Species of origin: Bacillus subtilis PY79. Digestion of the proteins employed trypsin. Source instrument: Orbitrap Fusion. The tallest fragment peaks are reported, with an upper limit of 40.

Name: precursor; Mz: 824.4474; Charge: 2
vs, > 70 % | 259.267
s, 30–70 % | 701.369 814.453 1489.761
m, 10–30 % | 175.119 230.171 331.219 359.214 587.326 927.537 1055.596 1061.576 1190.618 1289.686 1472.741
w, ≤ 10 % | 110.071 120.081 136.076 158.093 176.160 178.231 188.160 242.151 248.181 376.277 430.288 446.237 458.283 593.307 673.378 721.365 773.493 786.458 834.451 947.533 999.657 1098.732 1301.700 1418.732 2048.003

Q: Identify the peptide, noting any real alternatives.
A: [+229.1629]-EVENLLQFAAER - 0.99

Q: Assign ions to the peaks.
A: 175.12 (y1), 446.24 (y4), 593.31 (y5), 721.37 (y6), 834.45 (y7), 947.53 (y8), 1061.58 (y9), 1190.62 (y10), 1289.69 (y11), 359.21 (b1), 458.28 (b2), 587.33 (b3), 701.37 (b4), 814.45 (b5), 927.54 (b6), 1055.60 (b7), 158.09 (y1-NH3), 331.22 (a1), 430.29 (a2), 673.38 (a4), 786.46 (a5), 242.15 (int LQ), 120.08 (immonium F), 230.17 (tag ion)

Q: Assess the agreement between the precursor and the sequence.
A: With a calculated m/z of 824.4488, the error comes to -1.7 ppm.

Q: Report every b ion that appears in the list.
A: b1, b2, b3, b4, b5, b6 and b7.

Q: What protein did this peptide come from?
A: Endoribonuclease YbeY (ybeY, P46347), residues 21 to 32.

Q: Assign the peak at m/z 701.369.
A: Ion: b4. m/z: 701.369. Corresponds to the first 4 residues (EVEN), charge 1+.